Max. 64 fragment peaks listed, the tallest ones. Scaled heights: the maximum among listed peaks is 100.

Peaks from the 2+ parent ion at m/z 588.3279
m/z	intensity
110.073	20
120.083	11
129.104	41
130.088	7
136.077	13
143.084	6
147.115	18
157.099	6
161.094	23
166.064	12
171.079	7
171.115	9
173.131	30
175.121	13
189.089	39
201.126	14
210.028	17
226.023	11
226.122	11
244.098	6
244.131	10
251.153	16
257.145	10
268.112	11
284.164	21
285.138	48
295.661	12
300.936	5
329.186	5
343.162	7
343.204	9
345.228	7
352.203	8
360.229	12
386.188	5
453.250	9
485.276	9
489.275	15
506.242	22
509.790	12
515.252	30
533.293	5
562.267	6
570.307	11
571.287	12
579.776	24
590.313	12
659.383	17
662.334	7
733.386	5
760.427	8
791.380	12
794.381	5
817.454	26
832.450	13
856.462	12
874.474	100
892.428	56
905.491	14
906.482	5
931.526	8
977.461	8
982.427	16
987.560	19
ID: TSIGGTAVENVK, 90%
PTMs: none
Formula: C49H86N14O19
Calculated mass: 1174.6194 Da
Cleavages seen: 8 of 11
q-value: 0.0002
Precursor neutral mass: 1174.641 Da
Order not shown by the fragments: T1-S2, A7-V8, N10-V11
Ions assigned: 147.115 = y(1), 360.229 = y(3), 489.275 = y(4), 659.383 = y(6), 760.427 = y(7), 817.454 = y(8), 874.474 = y(9), 987.560 = y(10), 189.089 = b(2), 129.104 = y(1)-H2O, 130.088 = y(1)-NH3, 343.204 = y(3)-NH3, 856.462 = y(9)-H2O, 485.276 = y(10)-H2O(2+), 171.079 = b(2)-H2O, 284.164 = b(3)-H2O, 161.094 = a(2), 329.186 = internal IGGT

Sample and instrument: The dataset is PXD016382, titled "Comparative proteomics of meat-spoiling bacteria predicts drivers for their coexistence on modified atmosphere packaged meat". The sample: material: bacterial cells; medium: meat simulation medium; time: exponential growth phase. The proteins had been digested by trypsin. Instrument used: Q Exactive HF-X. Fragmentation used: HCD.